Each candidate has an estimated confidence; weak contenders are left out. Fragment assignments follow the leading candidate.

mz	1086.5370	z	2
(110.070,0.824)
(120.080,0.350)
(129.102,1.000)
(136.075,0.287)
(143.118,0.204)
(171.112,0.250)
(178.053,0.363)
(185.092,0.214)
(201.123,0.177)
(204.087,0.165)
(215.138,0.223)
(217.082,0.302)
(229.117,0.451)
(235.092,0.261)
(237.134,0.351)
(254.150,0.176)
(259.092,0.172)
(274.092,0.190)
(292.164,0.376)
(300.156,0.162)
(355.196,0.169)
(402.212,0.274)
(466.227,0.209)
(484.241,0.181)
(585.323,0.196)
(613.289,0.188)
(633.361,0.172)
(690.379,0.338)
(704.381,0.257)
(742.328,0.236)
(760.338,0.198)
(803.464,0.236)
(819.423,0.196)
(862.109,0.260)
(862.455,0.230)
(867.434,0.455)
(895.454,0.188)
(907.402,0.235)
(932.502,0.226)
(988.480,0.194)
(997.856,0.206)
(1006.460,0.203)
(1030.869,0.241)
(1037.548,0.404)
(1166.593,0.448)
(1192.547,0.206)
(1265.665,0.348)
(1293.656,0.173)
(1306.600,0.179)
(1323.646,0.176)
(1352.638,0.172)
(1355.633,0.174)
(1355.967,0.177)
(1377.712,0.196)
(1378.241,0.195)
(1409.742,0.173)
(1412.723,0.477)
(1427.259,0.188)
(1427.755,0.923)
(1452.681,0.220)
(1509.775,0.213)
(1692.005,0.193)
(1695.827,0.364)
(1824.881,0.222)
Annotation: imm F at 120.080 | imm Y at 136.075 | a2 at 143.118 | b2 at 171.112 | y2-H2O at 217.082 | y2 at 235.092 | b3-H2O at 254.150 | internal-EGI at 300.156 | b4-H2O at 355.196 | b5-H2O at 484.241 | b6-H2O at 613.289 | y6 at 704.381 | b7-H2O at 742.328 | b7 at 760.338 | y7 at 867.434 | b8 at 907.402 | b9 at 1006.460 | y9 at 1037.548 | y10 at 1166.593 | b11 at 1192.547 | y11 at 1265.665 | y12 at 1412.723 | b15 at 1695.827 | b16 at 1824.881
Likeliest peptide: GLTTEEEFVEGIYKVEIDT (confidence 99%)
PTMs: none
Precursor mass error: +3.4 ppm
Cleavages seen: 11 of 18
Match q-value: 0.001
Source protein: Transthyretin (TTR, P02766)
Protein positions: 77-95
Taxon: Homo sapiens

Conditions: The sample was obtained from Homo sapiens. Recorded for this sample: material: serum. Protease treatment was omitted before the peptides were measured. Instrument for these spectra: Q Exactive.